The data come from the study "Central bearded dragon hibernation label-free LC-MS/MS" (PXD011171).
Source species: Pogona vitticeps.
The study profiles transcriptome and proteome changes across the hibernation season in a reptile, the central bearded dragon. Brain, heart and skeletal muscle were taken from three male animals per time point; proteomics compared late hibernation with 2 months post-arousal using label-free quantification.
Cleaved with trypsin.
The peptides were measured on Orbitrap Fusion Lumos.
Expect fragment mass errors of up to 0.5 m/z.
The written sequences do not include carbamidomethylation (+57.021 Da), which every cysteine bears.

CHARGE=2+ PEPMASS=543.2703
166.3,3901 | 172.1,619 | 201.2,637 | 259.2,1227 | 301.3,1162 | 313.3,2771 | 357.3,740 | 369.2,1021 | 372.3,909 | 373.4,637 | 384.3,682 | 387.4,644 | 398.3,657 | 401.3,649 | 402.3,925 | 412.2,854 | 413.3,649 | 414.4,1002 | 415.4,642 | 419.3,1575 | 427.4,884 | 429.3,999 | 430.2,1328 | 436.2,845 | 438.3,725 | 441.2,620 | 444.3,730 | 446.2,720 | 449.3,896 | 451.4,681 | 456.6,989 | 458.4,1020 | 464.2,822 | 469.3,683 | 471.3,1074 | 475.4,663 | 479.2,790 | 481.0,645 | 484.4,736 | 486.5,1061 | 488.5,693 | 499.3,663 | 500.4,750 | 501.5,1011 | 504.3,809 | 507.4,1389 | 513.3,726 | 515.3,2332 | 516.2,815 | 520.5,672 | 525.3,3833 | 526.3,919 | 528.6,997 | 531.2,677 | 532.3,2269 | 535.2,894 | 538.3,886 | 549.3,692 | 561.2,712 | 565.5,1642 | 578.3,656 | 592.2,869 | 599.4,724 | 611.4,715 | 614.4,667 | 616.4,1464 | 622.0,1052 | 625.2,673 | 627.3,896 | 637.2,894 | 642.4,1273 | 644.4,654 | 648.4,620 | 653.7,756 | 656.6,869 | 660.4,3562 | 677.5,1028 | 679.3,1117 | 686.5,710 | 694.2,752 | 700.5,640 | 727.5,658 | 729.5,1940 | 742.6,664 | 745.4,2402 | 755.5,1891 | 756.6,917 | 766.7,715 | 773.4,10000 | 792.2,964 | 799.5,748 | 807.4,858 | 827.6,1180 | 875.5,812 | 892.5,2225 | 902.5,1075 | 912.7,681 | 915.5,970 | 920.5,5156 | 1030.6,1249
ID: KLCEELFF [98%]
Calculated mass: 1084.5263 Da | Mass error: -0.2 ppm | Explained intensity: 28% | Bonds covered: 5 of 7 | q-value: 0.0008 | Protein match: Phosphomannomutase (PMM2, A0ABM5F0V0) | Taxon: Pogona vitticeps | Observed mass: 1084.526 Da | Order taken from the database: K1-C3
Assigned peaks: y1 (166.3), y2 (313.3), b3-H2O (384.3), b3 (402.3), b4-H2O (513.3), b4 (531.2), b5-H2O (642.4), b5 (660.4), b6-H2O (755.5), b6-H2O isotope (756.6), b6 (773.4), b7-H2O (902.5), b7 (920.5)